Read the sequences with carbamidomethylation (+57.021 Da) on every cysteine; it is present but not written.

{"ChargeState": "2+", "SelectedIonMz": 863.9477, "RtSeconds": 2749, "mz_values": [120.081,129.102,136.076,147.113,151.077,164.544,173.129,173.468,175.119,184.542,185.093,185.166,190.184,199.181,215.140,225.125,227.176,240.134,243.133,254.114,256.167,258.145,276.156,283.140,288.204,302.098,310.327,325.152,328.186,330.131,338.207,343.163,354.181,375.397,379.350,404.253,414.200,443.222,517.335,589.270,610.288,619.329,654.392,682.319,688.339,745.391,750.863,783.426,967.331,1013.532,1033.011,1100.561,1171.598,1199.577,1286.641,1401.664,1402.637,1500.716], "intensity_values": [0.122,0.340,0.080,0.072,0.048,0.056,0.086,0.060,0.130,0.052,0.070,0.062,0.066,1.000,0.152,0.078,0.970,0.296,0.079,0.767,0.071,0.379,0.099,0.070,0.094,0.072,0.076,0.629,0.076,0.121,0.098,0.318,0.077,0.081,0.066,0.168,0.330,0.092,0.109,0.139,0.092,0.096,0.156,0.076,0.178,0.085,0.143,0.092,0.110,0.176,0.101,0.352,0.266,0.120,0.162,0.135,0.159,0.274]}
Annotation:
y1-H2O	129.10
y1	147.11
a2	199.18
b2	227.18
y2-H2O	258.15
y2	276.16
internal DDA	302.10
internal LVD	328.19
internal VDD	330.13
y3	404.25
y4	517.34
y5	654.39
y13(2+)	750.86
y6	783.43
y8	1013.53
y9	1100.56
y10	1171.60
y11	1286.64
y12	1401.66
y13	1500.72
Candidate peptides:
* ILVDDASTEEHLKEK (prob. 99%)
Modifications: none
Molecular formula: C74H123N19O28
Calculated monoisotopic mass: 1725.8785 Da
Precursor error: +1.4 ppm
Protein match: Polypeptide N-acetylgalactosaminyltransferase 6 (GALNT6, Q8NCL4)
Residues whose order the peaks leave open: T8-E9

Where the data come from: The sample was taken from Homo sapiens. Fragmentation technique: HCD.